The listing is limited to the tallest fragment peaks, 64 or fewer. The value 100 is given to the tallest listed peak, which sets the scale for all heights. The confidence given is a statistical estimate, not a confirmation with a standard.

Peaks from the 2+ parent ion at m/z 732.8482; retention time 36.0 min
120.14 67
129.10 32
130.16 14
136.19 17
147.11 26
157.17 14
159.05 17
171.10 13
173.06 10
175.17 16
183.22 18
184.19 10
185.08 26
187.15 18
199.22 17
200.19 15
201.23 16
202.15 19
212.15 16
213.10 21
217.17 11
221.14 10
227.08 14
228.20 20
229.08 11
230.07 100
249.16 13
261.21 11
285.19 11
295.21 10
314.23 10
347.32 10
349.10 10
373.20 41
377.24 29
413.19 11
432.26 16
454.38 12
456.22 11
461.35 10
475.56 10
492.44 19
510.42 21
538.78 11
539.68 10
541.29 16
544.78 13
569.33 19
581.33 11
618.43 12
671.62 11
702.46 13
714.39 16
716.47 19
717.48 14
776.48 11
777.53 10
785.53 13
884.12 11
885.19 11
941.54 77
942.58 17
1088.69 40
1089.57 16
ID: DNFFGVQFHPEK
Estimated confidence: firm, 99%
Share of listed intensity explained: 48%
Cleavages seen: 8 of 11
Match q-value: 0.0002
Precursor neutral mass: 1463.682 Da
Fragment matches: [(147.11, "y1"), (373.20, "y3"), (510.42, "y4"), (785.53, "y6"), (941.54, "y8"), (1088.69, "y9"), (618.43, "y10^2"), (230.07, "b2"), (377.24, "b3"), (581.33, "b5"), (129.10, "y1-H2O"), (212.15, "b2-H2O"), (213.10, "b2-NH3"), (202.15, "a2"), (349.10, "a3"), (120.14, "immonium F"), (942.58, "y8 iso1"), (1089.57, "y9 iso1")]

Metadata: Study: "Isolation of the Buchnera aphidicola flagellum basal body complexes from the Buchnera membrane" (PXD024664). The sample analysed here came from Buchnera aphidicola str. APS (Acyrthosiphon pisum). The enzyme used for digestion was trypsin. Recorded on Orbitrap Fusion. Low-resolution MS/MS; allow 0.5 m/z on fragment masses.